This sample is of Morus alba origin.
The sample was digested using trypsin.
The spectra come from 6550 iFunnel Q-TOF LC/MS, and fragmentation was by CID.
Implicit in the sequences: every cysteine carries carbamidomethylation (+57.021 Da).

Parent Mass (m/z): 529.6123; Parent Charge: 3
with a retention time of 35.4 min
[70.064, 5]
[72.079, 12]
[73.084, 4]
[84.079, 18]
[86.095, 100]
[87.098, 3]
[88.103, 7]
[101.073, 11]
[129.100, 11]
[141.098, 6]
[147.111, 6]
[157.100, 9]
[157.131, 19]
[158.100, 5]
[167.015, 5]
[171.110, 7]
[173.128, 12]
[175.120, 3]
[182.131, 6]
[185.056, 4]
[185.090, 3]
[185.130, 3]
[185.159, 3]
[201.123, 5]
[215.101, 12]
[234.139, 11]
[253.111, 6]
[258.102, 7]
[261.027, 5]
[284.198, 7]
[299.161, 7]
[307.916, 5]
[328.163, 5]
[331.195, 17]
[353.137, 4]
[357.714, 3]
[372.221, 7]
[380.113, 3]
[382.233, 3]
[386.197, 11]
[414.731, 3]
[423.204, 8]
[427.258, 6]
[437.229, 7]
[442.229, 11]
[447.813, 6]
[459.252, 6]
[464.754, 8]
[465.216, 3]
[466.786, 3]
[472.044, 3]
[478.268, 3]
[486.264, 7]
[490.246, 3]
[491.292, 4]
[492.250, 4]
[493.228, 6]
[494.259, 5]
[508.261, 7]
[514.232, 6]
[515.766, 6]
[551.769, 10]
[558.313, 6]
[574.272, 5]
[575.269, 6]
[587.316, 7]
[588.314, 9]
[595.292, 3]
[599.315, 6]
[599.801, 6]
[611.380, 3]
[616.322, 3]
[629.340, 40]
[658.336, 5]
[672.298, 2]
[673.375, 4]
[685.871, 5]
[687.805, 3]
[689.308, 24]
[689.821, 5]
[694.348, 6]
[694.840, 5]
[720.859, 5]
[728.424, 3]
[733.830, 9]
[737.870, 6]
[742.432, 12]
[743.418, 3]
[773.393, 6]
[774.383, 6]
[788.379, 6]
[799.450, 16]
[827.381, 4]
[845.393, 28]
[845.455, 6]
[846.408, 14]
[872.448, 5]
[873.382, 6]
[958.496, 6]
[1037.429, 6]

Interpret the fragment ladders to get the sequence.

Given a precursor m/z of 529.6123 and a charge of 3+, the neutral mass equals 1585.815 Da.

The y-ion series, read from the C-terminus, with a start of 19.018 (water plus a proton):
y1 147.111: +128.093 = K
y3 331.195: +184.084 = a gap, perhaps P + S
y4 459.252: +128.057 = Q
y5 574.272: +115.020 = D
y6 689.308: +115.036 = D
y7 788.379: +99.071 = V
y8 845.393: +57.014 = G
y9 958.496: +113.103 = L/I
Beyond the last y ion, up to the whole peptide (MH+): 628.33 = an open gap

The b ions, taken from the N-terminus, build up from a proton (1.007):
b ion 427.258: +426.251 = an open gap
b ion 558.313: +131.055 = M
b ion 629.340: +71.027 = A
b ion 742.432: +113.092 = L/I
b ion 799.450: +57.018 = G

So far the sequence reads <gap 426.251>MALGVDDQ<gap 184.084>K, with masses in place of the unread parts. L stands for leucine or isoleucine, which have the same mass.

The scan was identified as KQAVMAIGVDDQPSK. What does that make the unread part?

Gap 426.251 -> KQAV (426.259)
Gap 184.084 -> PS (184.085)
The whole peptide comes to 1585.813 Da, against 1585.815 measured.

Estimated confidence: 99%
Ions assigned:
70.064  imm(P)
72.079  imm(V)
86.095  imm(L/I)
87.098  imm(L/I) 13C
147.111  y1
157.100  y3-18(2+)
157.131  int(AI-28)
185.090  int(PS)
185.130  int(AI)
215.101  int(VD)
331.195  y3
423.204  y8(2+)
427.258  b4
442.229  y4-17
459.252  y4
558.313  b5
574.272  y5
629.340  b6
689.308  y6
720.859  b14(2+)
742.432  b7
788.379  y7
799.450  b8
827.381  y8-18
845.393  y8
958.496  y9